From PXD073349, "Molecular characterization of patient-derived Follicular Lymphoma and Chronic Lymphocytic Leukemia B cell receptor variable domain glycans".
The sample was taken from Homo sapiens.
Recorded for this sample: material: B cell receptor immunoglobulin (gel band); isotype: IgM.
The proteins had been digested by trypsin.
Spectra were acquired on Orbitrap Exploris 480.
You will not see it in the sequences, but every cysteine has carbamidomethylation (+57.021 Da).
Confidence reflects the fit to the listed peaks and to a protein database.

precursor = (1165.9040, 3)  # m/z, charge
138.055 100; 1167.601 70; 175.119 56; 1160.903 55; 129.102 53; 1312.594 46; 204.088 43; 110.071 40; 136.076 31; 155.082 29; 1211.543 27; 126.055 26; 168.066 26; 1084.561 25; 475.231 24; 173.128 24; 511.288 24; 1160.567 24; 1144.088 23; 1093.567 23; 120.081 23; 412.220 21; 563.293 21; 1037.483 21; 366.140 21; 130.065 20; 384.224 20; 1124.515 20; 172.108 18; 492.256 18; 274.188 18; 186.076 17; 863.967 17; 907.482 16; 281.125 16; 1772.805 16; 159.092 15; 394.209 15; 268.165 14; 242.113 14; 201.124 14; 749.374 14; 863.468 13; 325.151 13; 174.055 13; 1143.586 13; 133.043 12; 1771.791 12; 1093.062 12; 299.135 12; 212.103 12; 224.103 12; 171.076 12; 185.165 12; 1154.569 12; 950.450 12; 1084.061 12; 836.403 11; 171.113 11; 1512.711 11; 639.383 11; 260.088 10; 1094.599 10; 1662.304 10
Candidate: unidentified